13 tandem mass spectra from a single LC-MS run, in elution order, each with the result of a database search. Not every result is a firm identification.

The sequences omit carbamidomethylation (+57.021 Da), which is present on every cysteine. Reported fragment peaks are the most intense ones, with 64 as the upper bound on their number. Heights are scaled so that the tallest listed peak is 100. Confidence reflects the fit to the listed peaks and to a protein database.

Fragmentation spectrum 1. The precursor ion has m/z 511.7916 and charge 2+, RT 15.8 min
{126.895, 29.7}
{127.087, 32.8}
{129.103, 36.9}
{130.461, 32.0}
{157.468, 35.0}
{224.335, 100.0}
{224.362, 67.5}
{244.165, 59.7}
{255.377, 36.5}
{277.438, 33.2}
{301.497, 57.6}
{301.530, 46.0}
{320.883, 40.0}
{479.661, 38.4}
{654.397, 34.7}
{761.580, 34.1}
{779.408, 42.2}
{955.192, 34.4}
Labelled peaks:
244.17  y2
779.41  b8
129.10  y1-H2O
Possible peptides:
* GRTPAPAQPK: 60%
* anything else: 40%

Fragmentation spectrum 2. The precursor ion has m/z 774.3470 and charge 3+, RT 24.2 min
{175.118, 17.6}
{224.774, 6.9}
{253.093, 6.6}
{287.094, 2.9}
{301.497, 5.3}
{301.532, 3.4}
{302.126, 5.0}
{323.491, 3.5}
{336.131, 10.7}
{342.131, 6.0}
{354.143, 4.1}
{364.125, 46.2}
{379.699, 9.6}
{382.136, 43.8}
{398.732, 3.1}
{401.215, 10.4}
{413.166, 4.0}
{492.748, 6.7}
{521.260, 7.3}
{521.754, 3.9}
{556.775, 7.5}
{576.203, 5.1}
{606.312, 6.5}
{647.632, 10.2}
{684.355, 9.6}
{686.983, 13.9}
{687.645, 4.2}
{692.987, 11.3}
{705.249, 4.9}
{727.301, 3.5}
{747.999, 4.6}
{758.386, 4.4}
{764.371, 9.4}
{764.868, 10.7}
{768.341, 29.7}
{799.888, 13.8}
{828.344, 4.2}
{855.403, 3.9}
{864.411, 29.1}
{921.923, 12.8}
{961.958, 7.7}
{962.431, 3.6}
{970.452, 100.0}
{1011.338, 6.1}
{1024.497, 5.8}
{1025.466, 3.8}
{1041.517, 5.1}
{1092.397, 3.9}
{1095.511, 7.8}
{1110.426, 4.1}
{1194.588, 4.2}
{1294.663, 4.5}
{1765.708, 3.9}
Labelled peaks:
175.12  y1
401.22  y3
758.39  y7
379.70  y7++
492.75  y9++
1041.52  y10
521.26  y10++
556.78  y11++
606.31  y12++
684.36  y14++
764.37  y15++
799.89  y16++
864.41  y17++
921.92  y18++
970.45  y19++
692.99  y20+++
382.14  b3
1011.34  b9
1110.43  b10
1095.51  y11-NH3
1194.59  y12-NH3
855.40  y17-H2O++
364.13  b3-H2O
576.20  b5-H2O
705.25  b6-H2O
1092.40  b10-H2O
354.14  a3
768.34  precursor-H2O+++
253.09  internal-DH
342.13  internal-PDE
413.17  internal-PDEA
764.87  y15++ 13C
Possible peptides:
* EDHPDEACGVVAGPEGSGRPER: 99%
PTMs: only the fixed ones | Precursor mass error: +2.3 ppm | Share of listed intensity explained: 80% | Residues the ladder does not order: E1-D2, P14-E15, G16-R19, P20-E21

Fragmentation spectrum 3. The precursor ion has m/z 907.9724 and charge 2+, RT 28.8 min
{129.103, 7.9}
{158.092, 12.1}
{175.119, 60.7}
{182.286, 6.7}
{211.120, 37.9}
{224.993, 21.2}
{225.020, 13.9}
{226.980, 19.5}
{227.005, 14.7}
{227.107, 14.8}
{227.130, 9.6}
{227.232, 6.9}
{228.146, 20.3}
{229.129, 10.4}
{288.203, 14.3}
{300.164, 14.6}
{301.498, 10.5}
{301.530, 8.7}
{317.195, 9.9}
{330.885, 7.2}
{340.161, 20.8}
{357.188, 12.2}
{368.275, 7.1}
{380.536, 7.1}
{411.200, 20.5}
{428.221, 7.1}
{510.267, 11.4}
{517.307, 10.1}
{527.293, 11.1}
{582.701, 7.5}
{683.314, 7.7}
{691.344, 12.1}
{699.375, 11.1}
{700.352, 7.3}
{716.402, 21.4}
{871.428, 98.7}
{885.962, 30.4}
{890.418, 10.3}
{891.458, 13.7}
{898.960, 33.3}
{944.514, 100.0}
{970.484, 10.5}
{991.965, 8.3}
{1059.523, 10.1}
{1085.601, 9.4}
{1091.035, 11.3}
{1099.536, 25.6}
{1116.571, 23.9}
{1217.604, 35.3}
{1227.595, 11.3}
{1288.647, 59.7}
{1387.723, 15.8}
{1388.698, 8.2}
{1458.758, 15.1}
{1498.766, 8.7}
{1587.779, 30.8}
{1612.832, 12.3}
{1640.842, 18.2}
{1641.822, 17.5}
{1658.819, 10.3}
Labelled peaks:
175.12  y1
317.20  y3
517.31  y5
716.40  y7
944.51  y9
1059.52  y10
1116.57  y11
1217.60  y12
1288.65  y13
1387.72  y14
1458.76  y15
1587.78  y16
228.15  b2
357.19  b3
428.22  b4
527.29  b5
699.38  b7
871.43  b9
970.48  b10
1099.54  b11
1227.60  b12
700.35  b14++
1498.77  b15
1640.84  b17
158.09  y1-NH3
229.13  y2-NH3
300.16  y3-NH3
211.12  b2-NH3
340.16  b3-NH3
411.20  b4-NH3
510.27  b5-NH3
691.34  b14-H2O++
1612.83  a17
898.96  precursor-H2O++
Possible peptides:
* AREAVATGDVEQATVAAR: 99%
PTMs: none | Precursor mass error: +1.1 ppm | Share of listed intensity explained: 73% | Residues the ladder does not order: A1-R2

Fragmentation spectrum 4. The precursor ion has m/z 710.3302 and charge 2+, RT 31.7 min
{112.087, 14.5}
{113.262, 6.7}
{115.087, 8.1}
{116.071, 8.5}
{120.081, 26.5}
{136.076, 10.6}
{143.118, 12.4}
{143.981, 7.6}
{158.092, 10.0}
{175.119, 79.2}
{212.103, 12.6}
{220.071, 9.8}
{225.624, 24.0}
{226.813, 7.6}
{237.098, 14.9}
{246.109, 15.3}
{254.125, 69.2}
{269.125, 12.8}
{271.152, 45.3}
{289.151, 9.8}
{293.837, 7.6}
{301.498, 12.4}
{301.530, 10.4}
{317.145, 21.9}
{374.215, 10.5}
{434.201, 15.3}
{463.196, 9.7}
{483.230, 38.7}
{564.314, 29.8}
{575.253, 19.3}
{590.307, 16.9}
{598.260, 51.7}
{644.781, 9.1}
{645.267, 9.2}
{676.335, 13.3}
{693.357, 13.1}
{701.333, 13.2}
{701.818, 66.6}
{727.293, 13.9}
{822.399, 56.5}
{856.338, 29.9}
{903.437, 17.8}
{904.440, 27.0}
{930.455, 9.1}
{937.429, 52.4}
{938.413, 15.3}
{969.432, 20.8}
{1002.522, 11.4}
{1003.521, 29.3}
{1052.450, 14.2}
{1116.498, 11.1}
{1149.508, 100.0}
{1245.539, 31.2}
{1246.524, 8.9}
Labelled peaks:
175.12  y1
564.31  y4
693.36  y5
822.40  y6
937.43  y7
1052.45  y8
1149.51  y9
575.25  y9++
271.15  b2
483.23  b4
598.26  b5
727.29  b6
856.34  b7
969.43  b8
1116.50  b9
1245.54  b10
158.09  y1-NH3
434.20  y3-NH3
676.34  y5-NH3
254.13  b2-NH3
701.33  precursor-H2O++
701.82  precursor-NH3++
112.09  imm. R-NH3
120.08  imm. F
Possible peptides:
* NRPDDEELFER: 99%
PTMs: none | Precursor mass error: +2.3 ppm | Share of listed intensity explained: 68% | Residues the ladder does not order: N1-R2

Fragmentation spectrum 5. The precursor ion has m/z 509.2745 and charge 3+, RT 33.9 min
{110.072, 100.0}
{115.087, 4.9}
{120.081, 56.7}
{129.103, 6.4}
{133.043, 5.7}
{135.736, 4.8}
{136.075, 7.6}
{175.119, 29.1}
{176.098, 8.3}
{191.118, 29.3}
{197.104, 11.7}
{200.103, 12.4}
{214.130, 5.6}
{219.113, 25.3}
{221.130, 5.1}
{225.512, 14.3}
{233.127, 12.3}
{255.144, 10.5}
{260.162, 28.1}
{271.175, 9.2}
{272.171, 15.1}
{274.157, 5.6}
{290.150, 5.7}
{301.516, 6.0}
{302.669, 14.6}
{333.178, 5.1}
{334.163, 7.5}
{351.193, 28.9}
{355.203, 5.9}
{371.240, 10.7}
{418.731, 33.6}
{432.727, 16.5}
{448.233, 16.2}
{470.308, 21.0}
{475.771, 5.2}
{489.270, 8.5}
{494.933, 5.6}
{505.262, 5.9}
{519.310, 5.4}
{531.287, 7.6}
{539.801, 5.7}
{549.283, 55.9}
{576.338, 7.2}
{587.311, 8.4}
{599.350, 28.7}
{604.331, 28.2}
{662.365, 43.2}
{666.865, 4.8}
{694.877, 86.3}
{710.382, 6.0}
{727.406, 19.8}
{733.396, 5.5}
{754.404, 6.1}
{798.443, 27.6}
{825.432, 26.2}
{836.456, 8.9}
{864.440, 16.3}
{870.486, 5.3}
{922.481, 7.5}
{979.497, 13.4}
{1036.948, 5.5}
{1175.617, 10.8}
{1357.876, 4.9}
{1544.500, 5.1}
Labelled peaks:
175.12  y1
549.28  y4
662.37  y5
825.43  y6
922.48  y7
979.50  y8
1175.62  y10
694.88  y12++
351.19  b3
176.10  b3++
448.23  b4
274.16  b5++
604.33  b6
302.67  b6++
864.44  b8
432.73  b8++
489.27  b9++
539.80  b10++
271.18  y2-NH3
333.18  b3-H2O
334.16  b3-NH3
587.31  b6-NH3
531.29  b10-NH3++
576.34  a6
836.46  a8
214.13  internal-GR
110.07  imm. H
133.04  imm. C(cam)
136.08  imm. Y
Possible peptides:
* HGRPVGPYLTCLR: 99%
PTMs: only the fixed ones | Precursor mass error: +2.2 ppm | Share of listed intensity explained: 56% | Residues the ladder does not order: G2-R3, C11-L12
Likely also present: FAAQEVVPR, 2+, precursor 508.78. Ions: b2 219.11, y2 272.17, b3 290.15, y3 371.24, y4 470.31, y5 599.35, y6 727.41, y7 798.44

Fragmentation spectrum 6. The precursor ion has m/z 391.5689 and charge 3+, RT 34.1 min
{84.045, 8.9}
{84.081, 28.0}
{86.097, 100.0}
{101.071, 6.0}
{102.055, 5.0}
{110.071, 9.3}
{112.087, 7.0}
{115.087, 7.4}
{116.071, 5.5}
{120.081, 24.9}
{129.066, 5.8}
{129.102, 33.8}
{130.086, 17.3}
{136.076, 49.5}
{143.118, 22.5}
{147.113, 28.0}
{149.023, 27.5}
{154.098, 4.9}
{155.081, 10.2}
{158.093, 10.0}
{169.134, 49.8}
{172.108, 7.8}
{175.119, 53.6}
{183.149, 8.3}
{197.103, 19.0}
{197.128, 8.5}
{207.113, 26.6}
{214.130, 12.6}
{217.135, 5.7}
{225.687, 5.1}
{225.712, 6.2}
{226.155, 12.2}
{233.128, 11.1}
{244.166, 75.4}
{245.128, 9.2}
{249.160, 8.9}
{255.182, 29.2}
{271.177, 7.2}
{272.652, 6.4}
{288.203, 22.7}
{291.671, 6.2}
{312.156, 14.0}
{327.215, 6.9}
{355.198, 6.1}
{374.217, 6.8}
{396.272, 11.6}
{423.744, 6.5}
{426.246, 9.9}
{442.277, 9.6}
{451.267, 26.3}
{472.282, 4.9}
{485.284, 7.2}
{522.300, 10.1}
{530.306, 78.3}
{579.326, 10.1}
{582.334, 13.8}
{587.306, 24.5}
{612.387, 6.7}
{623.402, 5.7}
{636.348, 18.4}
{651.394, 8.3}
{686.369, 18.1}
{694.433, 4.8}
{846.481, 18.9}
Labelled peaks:
175.12  y1
288.20  y2
451.27  y3
522.30  y4
579.33  y5
636.35  y6
846.48  y8
423.74  y8++
530.31  y10++
327.22  b3
651.39  b7
158.09  y1-NH3
271.18  y2-NH3
143.12  a2
623.40  a7
86.10  imm. L/I
112.09  imm. R-NH3
136.08  imm. Y
Possible peptides:
* LGRPLGGAYLR: 99%
PTMs: none | Precursor mass error: +2.0 ppm | Share of listed intensity explained: 41% | Residues the ladder does not order: G2-R3, P4-L5

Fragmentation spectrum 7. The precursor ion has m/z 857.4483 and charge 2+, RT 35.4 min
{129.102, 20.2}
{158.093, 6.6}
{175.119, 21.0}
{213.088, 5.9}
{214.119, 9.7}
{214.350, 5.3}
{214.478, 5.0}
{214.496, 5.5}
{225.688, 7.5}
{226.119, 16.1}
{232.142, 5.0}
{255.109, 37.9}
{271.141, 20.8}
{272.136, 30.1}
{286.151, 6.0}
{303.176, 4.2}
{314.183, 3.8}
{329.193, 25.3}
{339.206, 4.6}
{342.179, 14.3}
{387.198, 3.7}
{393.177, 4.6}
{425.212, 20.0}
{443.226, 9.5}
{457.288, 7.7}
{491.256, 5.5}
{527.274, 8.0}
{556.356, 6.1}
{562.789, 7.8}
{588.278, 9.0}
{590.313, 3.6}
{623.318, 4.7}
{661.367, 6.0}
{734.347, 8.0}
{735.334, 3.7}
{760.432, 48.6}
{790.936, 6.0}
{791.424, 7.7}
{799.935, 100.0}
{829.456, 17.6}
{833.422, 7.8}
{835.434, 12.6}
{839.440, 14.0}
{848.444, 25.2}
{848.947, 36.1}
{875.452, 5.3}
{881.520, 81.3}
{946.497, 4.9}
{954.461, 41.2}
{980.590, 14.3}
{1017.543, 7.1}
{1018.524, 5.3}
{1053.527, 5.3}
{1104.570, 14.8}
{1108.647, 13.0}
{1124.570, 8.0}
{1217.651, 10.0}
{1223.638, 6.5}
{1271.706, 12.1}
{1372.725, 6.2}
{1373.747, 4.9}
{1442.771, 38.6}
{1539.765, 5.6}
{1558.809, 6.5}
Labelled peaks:
175.12  y1
232.14  y2
303.18  y3
491.26  y5
661.37  y7
760.43  y8
875.45  y9
946.50  y10
1017.54  y11
1104.57  y12
1217.65  y13
1442.77  y15
799.94  y16++
272.14  b2
839.44  b8
954.46  b9
1053.53  b10
527.27  b10++
1124.57  b11
562.79  b11++
1223.64  b12
1539.77  b16
158.09  y1-NH3
286.15  y3-NH3
387.20  y4-NH3
790.94  y16-H2O++
791.42  y16-NH3++
255.11  b2-NH3
848.44  precursor-H2O++
848.95  precursor-NH3++
226.12  internal-PQ
Possible peptides:
* DRPQLSAADVAVSTAGR: 99%
PTMs: none | Precursor mass error: +0.9 ppm | Share of listed intensity explained: 58% | Residues the ladder does not order: P3-Q4, S13-T14

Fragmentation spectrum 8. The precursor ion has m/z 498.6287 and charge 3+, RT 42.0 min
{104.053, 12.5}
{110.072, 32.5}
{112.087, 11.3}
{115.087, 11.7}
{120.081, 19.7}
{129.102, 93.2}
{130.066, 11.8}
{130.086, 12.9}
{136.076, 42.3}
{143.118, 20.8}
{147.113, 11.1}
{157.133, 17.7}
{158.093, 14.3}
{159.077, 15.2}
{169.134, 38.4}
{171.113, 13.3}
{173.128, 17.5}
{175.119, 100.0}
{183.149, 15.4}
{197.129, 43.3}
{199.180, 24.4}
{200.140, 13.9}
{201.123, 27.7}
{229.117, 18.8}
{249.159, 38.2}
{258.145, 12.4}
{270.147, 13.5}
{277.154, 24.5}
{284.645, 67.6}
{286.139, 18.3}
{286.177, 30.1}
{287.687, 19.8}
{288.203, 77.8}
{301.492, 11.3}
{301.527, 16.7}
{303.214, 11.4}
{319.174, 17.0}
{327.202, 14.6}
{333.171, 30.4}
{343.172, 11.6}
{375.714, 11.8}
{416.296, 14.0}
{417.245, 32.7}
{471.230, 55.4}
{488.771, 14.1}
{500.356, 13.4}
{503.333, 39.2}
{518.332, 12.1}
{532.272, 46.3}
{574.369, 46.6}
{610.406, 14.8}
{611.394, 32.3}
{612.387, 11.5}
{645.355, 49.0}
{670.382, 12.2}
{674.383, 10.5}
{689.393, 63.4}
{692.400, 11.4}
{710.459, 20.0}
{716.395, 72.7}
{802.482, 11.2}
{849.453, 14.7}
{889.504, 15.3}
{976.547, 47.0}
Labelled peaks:
175.12  y1
303.21  y2
416.30  y3
503.33  y4
574.37  y5
287.69  y5++
689.39  y6
802.48  y7
889.50  y8
976.55  y9
488.77  y9++
518.33  b4
692.40  b6
158.09  y1-NH3
200.14  y3-NH3++
674.38  b6-H2O
112.09  imm. R-NH3
136.08  imm. Y
Possible peptides:
* KYLLSSLDASLKR: 99%
PTMs: none | Precursor mass error: +2.0 ppm | Share of listed intensity explained: 29% | Residues the ladder does not order: K1-L4
Likely also present: ADRQPPLALDELR, 3+, precursor 498.61. Ions: y2 288.20, b3 343.17, y3 417.25, b4 471.23, y4 532.27, y5 645.36, y6 716.40, b8 849.45

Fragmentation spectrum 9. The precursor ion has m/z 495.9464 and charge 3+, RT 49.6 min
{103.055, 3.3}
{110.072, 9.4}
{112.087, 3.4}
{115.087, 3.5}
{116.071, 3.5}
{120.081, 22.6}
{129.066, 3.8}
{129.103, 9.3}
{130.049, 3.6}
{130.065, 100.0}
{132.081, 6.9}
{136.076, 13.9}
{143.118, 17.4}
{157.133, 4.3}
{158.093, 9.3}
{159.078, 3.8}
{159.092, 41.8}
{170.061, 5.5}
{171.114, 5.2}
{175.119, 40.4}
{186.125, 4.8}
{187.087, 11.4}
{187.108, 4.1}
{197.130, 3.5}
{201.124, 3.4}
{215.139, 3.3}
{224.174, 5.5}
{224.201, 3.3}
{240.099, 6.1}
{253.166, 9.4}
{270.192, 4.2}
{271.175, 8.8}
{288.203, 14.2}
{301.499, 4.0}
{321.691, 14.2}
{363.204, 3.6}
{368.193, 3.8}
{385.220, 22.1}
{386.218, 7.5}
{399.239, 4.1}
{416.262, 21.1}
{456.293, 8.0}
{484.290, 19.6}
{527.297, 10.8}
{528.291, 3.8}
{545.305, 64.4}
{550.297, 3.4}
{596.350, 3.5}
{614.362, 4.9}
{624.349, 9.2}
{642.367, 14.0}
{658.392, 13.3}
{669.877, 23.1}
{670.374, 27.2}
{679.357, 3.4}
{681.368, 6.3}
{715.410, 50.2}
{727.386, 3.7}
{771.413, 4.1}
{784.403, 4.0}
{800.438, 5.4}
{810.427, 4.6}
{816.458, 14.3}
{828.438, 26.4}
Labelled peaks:
175.12  y1
288.20  y2
416.26  y3
545.31  y4
658.39  y5
715.41  y6
816.46  y7
270.19  b2
385.22  b3
484.29  b4
670.37  b5
771.41  b6
828.44  b7
158.09  y1-NH3
271.18  y2-NH3
399.24  y3-NH3
527.30  y4-H2O
253.17  b2-NH3
368.19  b3-NH3
810.43  b7-H2O
456.29  a4
800.44  a7
143.12  internal-GI-CO
159.08  internal-TG
171.11  internal-GI
112.09  imm. R-NH3
159.09  imm. W
Possible peptides:
* LRDVWTGIEQLR: 99%
PTMs: none | Precursor mass error: +5.0 ppm | Share of listed intensity explained: 57% | Residues the ladder does not order: L1-R2

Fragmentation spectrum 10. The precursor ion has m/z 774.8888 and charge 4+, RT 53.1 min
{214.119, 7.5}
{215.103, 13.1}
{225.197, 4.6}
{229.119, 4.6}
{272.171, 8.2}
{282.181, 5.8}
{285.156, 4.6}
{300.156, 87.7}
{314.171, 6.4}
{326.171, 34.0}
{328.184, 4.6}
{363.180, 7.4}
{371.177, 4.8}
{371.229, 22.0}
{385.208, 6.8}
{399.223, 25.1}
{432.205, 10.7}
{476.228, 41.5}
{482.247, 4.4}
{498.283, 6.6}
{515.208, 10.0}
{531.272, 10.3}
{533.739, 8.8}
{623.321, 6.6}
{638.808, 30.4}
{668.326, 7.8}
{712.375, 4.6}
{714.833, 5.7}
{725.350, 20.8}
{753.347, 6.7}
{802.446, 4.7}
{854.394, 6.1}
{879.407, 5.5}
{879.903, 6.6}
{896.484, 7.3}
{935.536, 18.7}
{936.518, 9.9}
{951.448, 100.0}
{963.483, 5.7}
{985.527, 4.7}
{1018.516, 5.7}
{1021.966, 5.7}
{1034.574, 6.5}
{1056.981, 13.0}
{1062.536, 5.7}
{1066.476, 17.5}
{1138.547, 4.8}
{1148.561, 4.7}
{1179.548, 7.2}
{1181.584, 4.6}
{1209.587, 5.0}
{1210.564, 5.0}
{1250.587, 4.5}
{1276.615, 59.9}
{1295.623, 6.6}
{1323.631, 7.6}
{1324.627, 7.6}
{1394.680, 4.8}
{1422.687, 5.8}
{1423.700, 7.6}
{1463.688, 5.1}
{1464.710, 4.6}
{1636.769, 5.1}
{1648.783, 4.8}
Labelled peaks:
272.17  y2
432.21  y3
531.27  y4
668.33  y5
725.35  y6
363.18  y6++
854.39  y7
951.45  y8
476.23  y8++
1066.48  y9
533.74  y9++
1179.55  y10
1276.62  y11
638.81  y11++
1636.77  y14
300.16  b3
399.22  b4
896.48  b9
371.23  a4
214.12  internal-VN
215.10  internal-DV
229.12  internal-LD
285.16  internal-VNA
314.17  internal-DVV
326.17  internal-PLD
328.18  internal-LDV
371.18  internal-CPL
Possible peptides:
* ALDVVNAGRPPCPLCSLPLDPEGHVCPR: 99%
PTMs: only the fixed ones | Precursor mass error: +5.1 ppm | Share of listed intensity explained: 70% | Residues the ladder does not order: A1-D3, V5-R9, P10-L14, C15-L17, P27-R28

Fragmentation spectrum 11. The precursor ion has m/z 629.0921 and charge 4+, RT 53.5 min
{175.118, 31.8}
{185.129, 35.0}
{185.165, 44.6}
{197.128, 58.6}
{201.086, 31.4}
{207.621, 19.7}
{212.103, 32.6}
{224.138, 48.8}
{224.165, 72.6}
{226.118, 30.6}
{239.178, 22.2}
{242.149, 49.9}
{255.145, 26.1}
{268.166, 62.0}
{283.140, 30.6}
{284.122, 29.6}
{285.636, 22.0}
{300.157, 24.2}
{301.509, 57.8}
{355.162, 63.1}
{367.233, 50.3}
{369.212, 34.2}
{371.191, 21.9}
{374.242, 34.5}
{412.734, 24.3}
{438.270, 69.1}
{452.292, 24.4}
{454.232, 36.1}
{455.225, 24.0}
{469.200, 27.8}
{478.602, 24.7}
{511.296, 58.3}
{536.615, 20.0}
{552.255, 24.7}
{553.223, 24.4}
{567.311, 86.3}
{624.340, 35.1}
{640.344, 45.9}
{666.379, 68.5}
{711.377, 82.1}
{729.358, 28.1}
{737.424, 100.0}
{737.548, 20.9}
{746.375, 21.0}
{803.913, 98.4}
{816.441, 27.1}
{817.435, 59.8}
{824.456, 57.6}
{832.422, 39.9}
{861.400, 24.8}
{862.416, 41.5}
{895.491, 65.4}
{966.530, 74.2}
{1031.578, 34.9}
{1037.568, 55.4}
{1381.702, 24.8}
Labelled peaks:
374.24  y4
511.30  y5
640.34  y6
711.38  y7
824.46  y8
412.73  y8++
895.49  y9
966.53  y10
1037.57  y11
1381.70  y14
803.91  y17++
832.42  y18++
300.16  b3
567.31  b6
666.38  b7
737.42  b8
746.38  y16-H2O++
185.13  internal-AL
197.13  internal-PV
201.09  internal-AE
212.10  internal-GPG
226.12  internal-PGA
242.15  internal-AVA
268.17  internal-PVA
283.14  internal-GPGA
284.12  internal-GEP
355.16  internal-PGAE
367.23  internal-PVAV
438.27  internal-PVAVA
469.20  internal-PGAEN
Possible peptides:
* IGEPVAVALGPGAENTAAALAEHGAVK: 99%
PTMs: none | Precursor mass error: +4.3 ppm | Share of listed intensity explained: 64% | Residues the ladder does not order: I1-E3, P4-A6, P11-A13, E14-T16, G24-K27

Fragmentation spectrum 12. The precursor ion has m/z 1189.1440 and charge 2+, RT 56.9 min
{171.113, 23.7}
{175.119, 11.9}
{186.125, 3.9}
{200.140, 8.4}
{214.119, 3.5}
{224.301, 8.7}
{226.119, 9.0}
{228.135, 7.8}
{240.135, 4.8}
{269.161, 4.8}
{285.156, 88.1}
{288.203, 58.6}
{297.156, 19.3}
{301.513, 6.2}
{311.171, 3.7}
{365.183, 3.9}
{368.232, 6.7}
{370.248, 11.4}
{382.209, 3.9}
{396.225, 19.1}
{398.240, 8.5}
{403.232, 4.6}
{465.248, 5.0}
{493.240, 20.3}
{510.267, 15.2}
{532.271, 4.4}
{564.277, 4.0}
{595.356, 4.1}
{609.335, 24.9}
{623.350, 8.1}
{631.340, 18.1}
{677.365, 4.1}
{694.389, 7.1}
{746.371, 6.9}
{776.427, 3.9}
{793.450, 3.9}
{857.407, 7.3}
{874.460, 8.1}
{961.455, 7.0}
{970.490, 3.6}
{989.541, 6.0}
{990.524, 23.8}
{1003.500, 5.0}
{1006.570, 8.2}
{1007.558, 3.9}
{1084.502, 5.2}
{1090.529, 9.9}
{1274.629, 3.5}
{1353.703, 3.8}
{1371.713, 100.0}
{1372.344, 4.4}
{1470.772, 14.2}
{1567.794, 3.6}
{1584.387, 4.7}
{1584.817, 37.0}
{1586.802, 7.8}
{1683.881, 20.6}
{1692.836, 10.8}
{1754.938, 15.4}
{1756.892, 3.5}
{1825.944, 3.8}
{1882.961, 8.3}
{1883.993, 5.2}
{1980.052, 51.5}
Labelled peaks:
175.12  y1
288.20  y2
403.23  y3
532.27  y4
631.34  y5
746.37  y6
874.46  y7
1003.50  y8
1090.53  y9
1371.71  y12
1470.77  y13
1584.82  y14
1683.88  y15
1754.94  y16
1825.94  y17
1882.96  y18
1980.05  y19
990.52  y19++
171.11  b2
285.16  b3
398.24  b4
623.35  b7
694.39  b8
793.45  b9
1006.57  b11
1353.70  y12-H2O
1567.79  y14-NH3
677.37  b8-NH3
776.43  b9-NH3
989.54  b11-NH3
370.25  a4
595.36  a7
186.13  internal-VN-CO
200.14  internal-IN-CO
214.12  internal-VN
226.12  internal-PGA
228.14  internal-IN
297.16  internal-PGAA
311.17  internal-NVP
382.21  internal-NLPG
396.23  internal-PGAAV
510.27  internal-PGAAVN
Possible peptides:
* GINLPGAAVNVPALSEKDVEDLR: 99%
PTMs: none | Precursor mass error: +3.6 ppm | Share of listed intensity explained: 81% | Residues the ladder does not order: G1-I2, P12-L14

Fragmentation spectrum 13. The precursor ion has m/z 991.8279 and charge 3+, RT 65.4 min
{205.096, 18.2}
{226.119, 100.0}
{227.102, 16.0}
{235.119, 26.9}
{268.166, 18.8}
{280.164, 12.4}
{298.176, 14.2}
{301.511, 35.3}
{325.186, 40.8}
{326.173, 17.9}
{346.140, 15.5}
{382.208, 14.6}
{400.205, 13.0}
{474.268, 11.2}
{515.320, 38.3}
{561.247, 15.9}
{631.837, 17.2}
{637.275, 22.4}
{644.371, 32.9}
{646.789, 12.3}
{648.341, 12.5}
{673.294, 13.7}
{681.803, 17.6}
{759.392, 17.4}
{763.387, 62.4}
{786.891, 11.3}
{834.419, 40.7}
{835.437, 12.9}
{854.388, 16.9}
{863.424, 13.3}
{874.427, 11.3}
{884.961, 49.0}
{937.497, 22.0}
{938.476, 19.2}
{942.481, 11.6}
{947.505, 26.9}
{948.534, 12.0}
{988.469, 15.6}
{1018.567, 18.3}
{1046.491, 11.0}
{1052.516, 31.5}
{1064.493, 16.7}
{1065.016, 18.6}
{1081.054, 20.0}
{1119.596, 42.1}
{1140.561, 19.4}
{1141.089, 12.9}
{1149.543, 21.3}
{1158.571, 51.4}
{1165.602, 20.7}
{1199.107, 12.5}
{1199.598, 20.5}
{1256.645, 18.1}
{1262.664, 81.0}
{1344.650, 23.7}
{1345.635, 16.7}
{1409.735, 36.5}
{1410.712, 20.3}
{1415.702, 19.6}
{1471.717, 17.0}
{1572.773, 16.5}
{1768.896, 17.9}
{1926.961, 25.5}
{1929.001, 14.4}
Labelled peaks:
763.39  y6
834.42  y7
947.51  y8
1018.57  y9
1119.60  y10
1256.65  y11
1471.72  y14
1572.77  y15
786.89  y15++
1768.90  y17
884.96  y17++
942.48  y18++
1064.49  y20++
1149.54  y22++
1199.11  y23++
205.10  b2
1140.56  y22-H2O++
280.16  internal-PVT-H2O
298.18  internal-PVT
325.19  internal-PQV
382.21  internal-PQVG
Possible peptides:
* GFFPQVGIDEDPVTGSAHTALAPFWSAR: 99%
PTMs: none | Precursor mass error: +5.4 ppm | Share of listed intensity explained: 33% | Residues the ladder does not order: G1-F2, F3-Q5, G7-I8, D9-E10, P12-V13, G15-A17, P23-R28

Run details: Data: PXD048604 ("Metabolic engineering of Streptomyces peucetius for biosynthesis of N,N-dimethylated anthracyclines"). Organism(s): Streptomyces peucetius subsp. caesius. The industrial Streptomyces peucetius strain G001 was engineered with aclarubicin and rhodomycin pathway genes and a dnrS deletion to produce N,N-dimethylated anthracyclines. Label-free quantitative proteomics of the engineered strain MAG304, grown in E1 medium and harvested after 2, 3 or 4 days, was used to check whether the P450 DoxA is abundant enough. The protease used was trypsin. Instrument = Q Exactive HF; fragmentation = HCD.